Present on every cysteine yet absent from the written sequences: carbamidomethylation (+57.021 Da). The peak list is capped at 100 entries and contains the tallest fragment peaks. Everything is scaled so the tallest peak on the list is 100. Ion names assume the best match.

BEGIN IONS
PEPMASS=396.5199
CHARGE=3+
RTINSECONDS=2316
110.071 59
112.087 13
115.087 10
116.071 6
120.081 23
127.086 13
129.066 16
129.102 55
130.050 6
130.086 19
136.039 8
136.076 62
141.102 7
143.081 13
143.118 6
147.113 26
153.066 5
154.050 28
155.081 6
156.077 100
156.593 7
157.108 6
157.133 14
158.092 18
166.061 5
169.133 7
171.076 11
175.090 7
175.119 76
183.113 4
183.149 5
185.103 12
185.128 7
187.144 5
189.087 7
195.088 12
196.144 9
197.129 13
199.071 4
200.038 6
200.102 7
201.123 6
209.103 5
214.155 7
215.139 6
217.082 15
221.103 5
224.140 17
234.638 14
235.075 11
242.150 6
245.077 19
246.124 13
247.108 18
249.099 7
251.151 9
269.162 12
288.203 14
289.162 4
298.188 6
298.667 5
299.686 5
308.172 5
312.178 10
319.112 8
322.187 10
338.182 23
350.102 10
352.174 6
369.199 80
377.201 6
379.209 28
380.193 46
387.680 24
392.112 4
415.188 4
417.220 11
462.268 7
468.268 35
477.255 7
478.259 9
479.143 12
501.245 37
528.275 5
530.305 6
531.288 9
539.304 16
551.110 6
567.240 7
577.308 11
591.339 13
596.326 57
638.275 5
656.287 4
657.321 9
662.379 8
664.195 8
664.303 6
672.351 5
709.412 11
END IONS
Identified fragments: 175.119 y1 +R, 312.178 y2 +H, 156.593 y2²⁺, 369.199 y3 +G, 185.103 y3²⁺, 468.268 y4 +V, 234.638 y4²⁺, 539.304 y5 +A, 596.326 y6 +G, 298.667 y6²⁺, 709.412 y7 +I, 235.075 b2 +SM[+15.9949], 350.102 b3 +D, 479.143 b4 +E, 157.108 y1-H2O, 158.092 y1-NH3, 352.174 y3-NH3, 171.076 b2-CH4SO, 656.287 b7-CH4SO, 242.150 internal IGA, 392.112 internal M[+15.9949]DE, 110.071 imm(H), 112.087 imm(R-NH3)
Candidate sequences:
#1 SM[+15.9949]DEIGAVGHR (prob. 99%)
Modifications: oxidation on M2
Elemental formula: C47H78N16O18S
Precursor mass error: -1.8 ppm
Precursor neutral mass: 1186.538 Da
Order not fixed by the main ion series: S1-M2

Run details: Protease for the digest: trypsin. Acquisition: HCD on Orbitrap Exploris 480.